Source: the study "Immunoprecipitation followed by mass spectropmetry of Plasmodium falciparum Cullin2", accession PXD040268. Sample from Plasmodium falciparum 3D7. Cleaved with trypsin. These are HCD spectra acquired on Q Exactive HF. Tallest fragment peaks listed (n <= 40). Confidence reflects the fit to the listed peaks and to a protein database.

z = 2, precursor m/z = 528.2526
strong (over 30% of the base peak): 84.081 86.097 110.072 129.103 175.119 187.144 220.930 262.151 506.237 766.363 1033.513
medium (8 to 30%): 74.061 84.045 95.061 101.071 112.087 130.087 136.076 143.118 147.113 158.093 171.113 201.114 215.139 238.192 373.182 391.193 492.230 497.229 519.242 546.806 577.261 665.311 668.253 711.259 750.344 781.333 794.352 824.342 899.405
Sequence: TLLEGEESR with a sodium ion in place of a proton (+21.982 Da); the site is not settled (probable)
Taxon: Homo sapiens
Measured neutral mass: 1054.491 Da
Peak identities:
y1+ 175.119
y2+ 262.151
y3+ 391.193
y5+ 577.261
b2+ 215.139
b6+ 665.311
b7+ 794.352
y1-NH3+ 158.093
y3-H2O+ 373.182
y6-NH3+ 711.259
y7-NH3+ 824.342
a1+ 74.061
a2+ 187.144
a7+ 766.363
prec-H2O++ 519.242
immonium E-H2O 84.045
immonium L/I 86.097
immonium R-NH3 112.087